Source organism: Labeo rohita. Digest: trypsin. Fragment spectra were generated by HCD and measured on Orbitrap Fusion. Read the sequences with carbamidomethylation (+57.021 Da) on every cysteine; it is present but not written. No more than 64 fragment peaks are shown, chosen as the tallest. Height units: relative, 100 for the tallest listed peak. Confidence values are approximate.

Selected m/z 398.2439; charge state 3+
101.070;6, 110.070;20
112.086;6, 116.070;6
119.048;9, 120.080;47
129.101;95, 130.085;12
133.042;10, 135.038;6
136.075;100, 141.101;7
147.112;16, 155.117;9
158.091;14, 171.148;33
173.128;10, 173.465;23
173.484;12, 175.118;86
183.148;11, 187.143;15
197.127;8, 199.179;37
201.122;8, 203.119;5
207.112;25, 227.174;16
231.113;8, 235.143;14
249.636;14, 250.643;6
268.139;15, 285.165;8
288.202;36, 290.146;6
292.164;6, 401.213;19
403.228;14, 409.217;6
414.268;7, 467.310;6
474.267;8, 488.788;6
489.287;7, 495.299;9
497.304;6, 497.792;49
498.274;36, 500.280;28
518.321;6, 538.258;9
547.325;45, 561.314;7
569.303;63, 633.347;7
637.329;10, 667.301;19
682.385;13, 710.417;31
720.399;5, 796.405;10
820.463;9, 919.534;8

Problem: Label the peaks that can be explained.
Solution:
y1: 175.118
y8 2+: 497.792
y9 2+: 547.325
a2: 171.148
y6: 710.417
y4: 500.280
y1-NH3: 158.091
y3: 403.228
internal QRPL: 495.299
y4 2+: 250.643
R-NH3 immonium: 112.086
y2: 290.146
y8-H2O 2+: 488.788
Q immonium: 101.070

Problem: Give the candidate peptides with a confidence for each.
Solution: VVQRPLPLDR
Posterior probability: 0.99

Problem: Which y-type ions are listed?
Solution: y1, y2, y3, y4, y6, y8 and y9.